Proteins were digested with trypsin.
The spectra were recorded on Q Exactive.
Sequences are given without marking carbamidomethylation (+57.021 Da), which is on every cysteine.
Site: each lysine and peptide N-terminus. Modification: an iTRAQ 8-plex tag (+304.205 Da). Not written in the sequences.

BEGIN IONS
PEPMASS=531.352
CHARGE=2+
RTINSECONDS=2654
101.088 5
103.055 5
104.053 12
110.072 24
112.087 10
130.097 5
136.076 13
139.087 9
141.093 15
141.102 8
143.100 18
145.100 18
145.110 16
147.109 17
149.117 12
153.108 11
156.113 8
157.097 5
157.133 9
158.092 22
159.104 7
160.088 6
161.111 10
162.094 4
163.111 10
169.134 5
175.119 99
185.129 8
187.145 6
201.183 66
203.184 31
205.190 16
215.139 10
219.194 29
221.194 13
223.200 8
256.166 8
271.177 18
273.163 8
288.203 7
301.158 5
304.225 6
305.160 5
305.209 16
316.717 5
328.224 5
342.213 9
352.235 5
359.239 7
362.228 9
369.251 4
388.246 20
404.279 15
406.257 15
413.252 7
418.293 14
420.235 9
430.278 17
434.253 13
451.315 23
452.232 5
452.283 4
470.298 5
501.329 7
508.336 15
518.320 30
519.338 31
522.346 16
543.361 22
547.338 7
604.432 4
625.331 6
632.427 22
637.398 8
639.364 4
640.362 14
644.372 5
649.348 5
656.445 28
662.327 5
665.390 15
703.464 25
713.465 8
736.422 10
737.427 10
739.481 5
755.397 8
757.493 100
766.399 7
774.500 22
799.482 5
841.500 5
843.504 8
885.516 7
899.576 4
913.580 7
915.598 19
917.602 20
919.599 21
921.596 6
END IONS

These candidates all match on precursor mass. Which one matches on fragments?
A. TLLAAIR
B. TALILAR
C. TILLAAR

A fits best. Per candidate, the matched b and y ions number 11 for A, 5 for B and 7 for C.

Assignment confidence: confident
Peaks accounted for: 112.087 R-NH3 immonium, 158.092 y1-NH3, 175.119 y1, 256.166 internal LAA, 271.177 y2-NH3, 288.203 y2, 342.213 y3-NH3, 359.239 y3, 369.251 internal LLAA, 406.257 b1, 413.252 y4-NH3, 430.278 y4, 501.329 b2-H2O, 519.338 b2, 522.346 p-H2O(2+), 543.361 y5, 604.432 a3, 632.427 b3, 656.445 y6, 703.464 b4, 774.500 b5